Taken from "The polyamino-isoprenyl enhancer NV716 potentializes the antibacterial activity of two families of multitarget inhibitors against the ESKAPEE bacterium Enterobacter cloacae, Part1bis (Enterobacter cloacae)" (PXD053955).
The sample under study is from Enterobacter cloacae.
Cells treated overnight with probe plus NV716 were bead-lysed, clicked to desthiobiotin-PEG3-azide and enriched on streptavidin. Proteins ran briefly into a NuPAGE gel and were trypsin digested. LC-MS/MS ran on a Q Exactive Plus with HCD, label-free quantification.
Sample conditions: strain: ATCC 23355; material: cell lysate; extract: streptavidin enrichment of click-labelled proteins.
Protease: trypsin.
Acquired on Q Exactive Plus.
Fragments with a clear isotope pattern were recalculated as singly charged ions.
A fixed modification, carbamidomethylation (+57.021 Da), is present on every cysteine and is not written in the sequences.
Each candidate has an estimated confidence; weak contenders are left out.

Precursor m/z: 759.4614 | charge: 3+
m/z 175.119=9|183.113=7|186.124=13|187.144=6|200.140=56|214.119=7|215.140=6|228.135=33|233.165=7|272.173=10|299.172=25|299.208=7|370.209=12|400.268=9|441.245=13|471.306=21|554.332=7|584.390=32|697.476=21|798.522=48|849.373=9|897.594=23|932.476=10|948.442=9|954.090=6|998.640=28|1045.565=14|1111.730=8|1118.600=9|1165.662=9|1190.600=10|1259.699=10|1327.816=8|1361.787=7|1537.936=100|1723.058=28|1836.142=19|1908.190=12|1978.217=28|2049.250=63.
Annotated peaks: 175.119 -> y1+ +R, 272.173 -> y2+ +P, 400.268 -> y3+ +K, 471.306 -> y4+ +A, 584.390 -> y5+ +L, 697.476 -> y6+ +I, 798.522 -> y7+ +T, 897.594 -> y8+ +V, 998.640 -> y9+ +T, 1111.730 -> y10+ +L, 1537.936 -> y14+, 1723.058 -> y16+ +GK, 1836.142 -> y17+ +L, 954.090 -> y18++ +A, 1978.217 -> y19+ +A, 2049.250 -> y20+ +A, 228.135 -> b2+ +NI, 299.172 -> b3+ +A, 370.209 -> b4+ +A, 441.245 -> b5+ +A, 554.332 -> b6+ +L, 1165.662 -> b12+, 1361.787 -> b14-H2O+, 200.140 -> a2+, 186.124 -> internal GK, 187.144 -> internal LT-CO, 214.119 -> internal AAA, 215.140 -> internal LT, 299.208 -> internal LGK
Putative IDs: {"NIAAALGKPLSELTVTILAKPR": "99%"}
Calculated mass: 2275.3628 Da
Precursor error: -0.2 ppm
Taxon: Enterobacter cloacae